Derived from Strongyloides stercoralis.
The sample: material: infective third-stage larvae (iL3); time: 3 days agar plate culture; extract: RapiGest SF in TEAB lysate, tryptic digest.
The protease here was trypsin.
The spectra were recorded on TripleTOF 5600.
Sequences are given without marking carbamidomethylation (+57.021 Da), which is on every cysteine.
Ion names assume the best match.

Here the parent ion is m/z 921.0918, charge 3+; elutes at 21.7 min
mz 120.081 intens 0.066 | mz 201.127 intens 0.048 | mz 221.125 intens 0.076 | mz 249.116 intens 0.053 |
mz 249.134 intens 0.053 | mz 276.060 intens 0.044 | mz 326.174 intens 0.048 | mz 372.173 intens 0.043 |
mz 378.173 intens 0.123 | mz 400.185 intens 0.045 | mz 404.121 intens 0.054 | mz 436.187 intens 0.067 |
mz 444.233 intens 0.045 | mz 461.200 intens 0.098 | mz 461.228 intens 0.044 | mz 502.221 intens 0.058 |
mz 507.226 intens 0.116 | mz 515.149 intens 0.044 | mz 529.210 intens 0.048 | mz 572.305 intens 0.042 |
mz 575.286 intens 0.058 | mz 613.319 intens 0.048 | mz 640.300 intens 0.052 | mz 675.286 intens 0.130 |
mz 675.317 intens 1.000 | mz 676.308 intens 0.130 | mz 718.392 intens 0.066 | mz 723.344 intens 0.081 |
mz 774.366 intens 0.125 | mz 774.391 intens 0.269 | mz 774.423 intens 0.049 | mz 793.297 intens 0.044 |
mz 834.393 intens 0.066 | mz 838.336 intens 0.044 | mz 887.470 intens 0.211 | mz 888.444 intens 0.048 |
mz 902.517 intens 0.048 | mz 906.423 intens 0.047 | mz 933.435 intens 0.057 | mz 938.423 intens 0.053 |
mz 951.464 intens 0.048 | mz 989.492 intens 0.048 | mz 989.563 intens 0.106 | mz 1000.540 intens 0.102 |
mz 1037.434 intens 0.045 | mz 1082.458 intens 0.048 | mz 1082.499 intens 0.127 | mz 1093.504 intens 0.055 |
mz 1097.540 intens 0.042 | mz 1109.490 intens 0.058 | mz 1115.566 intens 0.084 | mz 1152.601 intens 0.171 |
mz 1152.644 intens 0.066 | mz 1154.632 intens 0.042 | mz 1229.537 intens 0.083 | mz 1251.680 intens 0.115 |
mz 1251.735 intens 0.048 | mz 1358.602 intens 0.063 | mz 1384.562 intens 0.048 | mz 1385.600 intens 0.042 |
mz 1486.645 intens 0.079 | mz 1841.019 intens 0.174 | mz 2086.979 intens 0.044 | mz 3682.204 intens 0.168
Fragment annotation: 675.317 y_6, 774.391 y_7, 887.470 y_8, 1082.499 b_9, 378.173 b_3, 507.226 y_4, 1000.540 y_9, 1115.566 y_10, 1229.537 b_10, 723.344 b_6, 1486.645 b_12, 221.125 a_2, 436.187 y_3, 120.081 imm. F, 1358.602 b_11, 933.435 b_8-18, 529.210 internal PAACE, 951.464 b_8, 444.233 y_8^2, 2086.979 b_17
Assignment: TFEPFTDLMFEQCDILVPAACEK (confidence 99%)
Chemical formula: C123H185N27O39S3
Monoisotopic mass: 2760.2485 Da
Mass error: +1.8 ppm
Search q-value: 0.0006
Measured neutral mass: 2760.254 Da